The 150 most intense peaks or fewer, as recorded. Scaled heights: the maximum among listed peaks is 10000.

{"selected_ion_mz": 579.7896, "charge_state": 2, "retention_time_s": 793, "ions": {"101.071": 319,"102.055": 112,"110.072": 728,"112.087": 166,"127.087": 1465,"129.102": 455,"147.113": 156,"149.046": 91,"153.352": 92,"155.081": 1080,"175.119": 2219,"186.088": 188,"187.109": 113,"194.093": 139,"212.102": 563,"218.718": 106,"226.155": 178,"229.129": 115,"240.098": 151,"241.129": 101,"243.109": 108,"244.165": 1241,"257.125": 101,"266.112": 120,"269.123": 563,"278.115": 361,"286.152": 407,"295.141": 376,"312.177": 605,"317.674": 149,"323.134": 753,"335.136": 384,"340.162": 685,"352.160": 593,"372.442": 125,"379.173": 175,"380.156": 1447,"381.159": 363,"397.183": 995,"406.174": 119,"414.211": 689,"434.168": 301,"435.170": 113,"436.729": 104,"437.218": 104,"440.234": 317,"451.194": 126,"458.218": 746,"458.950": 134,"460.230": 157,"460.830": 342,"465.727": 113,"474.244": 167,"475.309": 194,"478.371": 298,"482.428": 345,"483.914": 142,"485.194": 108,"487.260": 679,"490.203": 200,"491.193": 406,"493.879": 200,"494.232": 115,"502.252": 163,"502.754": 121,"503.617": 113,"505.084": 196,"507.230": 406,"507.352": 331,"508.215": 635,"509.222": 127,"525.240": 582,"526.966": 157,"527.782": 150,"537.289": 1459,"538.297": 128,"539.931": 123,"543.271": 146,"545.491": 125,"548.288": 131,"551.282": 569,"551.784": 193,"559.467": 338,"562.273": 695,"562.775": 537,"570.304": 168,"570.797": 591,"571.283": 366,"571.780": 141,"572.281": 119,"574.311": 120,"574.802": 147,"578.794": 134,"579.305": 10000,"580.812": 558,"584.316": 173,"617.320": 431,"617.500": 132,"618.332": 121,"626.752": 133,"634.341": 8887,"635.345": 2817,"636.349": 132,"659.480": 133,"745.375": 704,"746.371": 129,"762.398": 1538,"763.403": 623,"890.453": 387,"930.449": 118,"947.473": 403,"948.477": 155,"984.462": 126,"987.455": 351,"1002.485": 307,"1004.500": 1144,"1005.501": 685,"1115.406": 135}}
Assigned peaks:
- Imm-Q, 101.071
- Imm-H, 110.072
- Imm-R-NH3, 112.087
- a2+, 127.087
- b2+, 155.081
- y1+, 175.119
- internal GQ, 186.088
- b3-H2O+, 194.093
- b3+, 212.102
- internal QQ-CO, 229.129
- a4+, 241.129
- internal GGQ, 243.109
- internal QQ, 257.125
- b4+, 269.123
- y2+, 312.177
- y5++, 317.674
- internal PGGQ, 340.162
- b5-H2O+, 379.173
- b5-NH3+, 380.156
- b5-NH3+ iso1, 381.159
- b5+, 397.183
- y7-NH3++, 437.218
- y3+, 440.234
- internal PPQH, 460.230
- y8-NH3++, 465.727
- y8++, 474.244
- b6-H2O+, 507.230
- b6-NH3+, 508.215
- b6-NH3+ iso1, 509.222
- b6+, 525.240
- y4+, 537.289
- y4+ iso1, 538.297
- y10++, 551.282
- y10++ iso1, 551.784
- p-NH3++, 571.283
- p-NH3++ iso1, 571.780
- p-NH3++ iso2, 572.281
- y5-NH3+, 617.320
- y5+, 634.341
- y5+ iso1, 635.345
- y5+ iso2, 636.349
- y6-NH3+, 745.375
- y6+, 762.398
- y6+ iso1, 763.403
- y7+, 890.453
- y8-NH3+, 930.449
- y8+, 947.473
- y8+ iso1, 948.477
- b10+, 984.462
- y9+, 1004.500
- y9+ iso1, 1005.501
Proposed sequence: GPGGQQPPQHR
Probability: 0.99
PTMs: none
Calculated monoisotopic mass: 1157.5690 Da
Mass error: -3.8 ppm
Backbone bonds with an ion: 10 of 10
Source protein: Neurabin-2 (Ppp1r9b, Q6R891)
Residues: 271-281
Order not shown by the fragments: none

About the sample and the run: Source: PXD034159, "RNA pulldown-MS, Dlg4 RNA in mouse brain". Source species: Mus musculus. The sample: material: brain lysate; extract: RNA pulldown eluate (biotin elution). Cleavage enzyme: trypsin. Mass spectrometer used: Q Exactive HF.